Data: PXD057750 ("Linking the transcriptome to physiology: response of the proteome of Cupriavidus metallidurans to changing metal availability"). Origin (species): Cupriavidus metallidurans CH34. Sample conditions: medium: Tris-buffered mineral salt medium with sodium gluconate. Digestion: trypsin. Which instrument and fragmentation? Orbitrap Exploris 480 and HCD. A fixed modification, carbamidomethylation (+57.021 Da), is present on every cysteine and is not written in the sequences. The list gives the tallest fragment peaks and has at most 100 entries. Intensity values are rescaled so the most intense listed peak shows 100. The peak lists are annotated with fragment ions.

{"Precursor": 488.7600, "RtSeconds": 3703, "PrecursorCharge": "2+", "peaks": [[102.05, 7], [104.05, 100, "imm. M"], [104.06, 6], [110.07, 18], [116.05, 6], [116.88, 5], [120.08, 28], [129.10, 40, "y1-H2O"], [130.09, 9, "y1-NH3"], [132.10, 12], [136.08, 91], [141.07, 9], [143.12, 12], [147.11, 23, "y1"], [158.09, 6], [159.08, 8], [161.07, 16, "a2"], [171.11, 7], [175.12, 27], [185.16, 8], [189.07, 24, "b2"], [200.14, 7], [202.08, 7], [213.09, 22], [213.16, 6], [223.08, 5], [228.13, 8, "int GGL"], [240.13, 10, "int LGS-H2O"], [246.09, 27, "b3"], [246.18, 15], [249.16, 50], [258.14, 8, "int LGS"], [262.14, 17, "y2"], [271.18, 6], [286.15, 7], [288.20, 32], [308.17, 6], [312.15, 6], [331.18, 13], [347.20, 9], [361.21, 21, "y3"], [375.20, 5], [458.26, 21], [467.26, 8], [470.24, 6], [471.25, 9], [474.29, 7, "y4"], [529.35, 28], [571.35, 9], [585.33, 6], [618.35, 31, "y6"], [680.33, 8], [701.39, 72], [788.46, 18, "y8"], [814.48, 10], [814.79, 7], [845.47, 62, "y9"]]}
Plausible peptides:
* MGGLGSLVDK (very strong)
Mods: none
Molecular formula: C41H73N11O14S
Monoisotopic mass: 975.5059 Da
Cleavages seen: 8 of 9
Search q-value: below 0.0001
Protein match: Signal recognition particle protein (ffh, Q1LIR0)
Position in protein: 351-360
Order not shown by the fragments: G5-S6